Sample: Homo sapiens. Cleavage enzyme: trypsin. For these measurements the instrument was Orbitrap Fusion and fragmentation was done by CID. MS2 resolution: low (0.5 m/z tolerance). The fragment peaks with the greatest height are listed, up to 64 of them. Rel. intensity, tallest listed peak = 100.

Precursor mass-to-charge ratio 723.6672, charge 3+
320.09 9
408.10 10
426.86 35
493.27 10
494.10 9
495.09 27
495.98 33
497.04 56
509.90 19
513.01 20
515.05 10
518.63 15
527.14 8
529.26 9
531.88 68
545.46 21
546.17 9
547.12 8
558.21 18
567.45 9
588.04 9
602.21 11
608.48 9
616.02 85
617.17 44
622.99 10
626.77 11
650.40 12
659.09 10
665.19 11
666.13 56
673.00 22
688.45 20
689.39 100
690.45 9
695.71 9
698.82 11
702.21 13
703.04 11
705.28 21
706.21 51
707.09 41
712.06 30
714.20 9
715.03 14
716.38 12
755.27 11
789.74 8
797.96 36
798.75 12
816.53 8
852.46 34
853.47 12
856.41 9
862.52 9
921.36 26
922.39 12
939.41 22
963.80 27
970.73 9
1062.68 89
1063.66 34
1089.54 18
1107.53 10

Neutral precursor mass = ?
2167.980 Da, where the mass equals 3 times (m/z − 1.00728).

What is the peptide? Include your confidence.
{"QDSDEYSNPAPLPLDQHSR": "confident, 99%"}

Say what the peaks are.
527.14	y4
852.46	y7
426.86	y7 2+
1062.68	y9
531.88	y9 2+
567.45	y10 2+
616.02	y11 2+
673.00	y12 2+
716.38	y13 2+
797.96	y14 2+
862.52	y15 2+
963.80	y17 2+
939.41	b8
1107.53	b10
921.36	b8-H2O
545.46	b10-H2O 2+
755.27	y6 or b14-H2O 2+
853.47	y7 iso1
922.39	b8-H2O iso1
1063.66	y9 iso1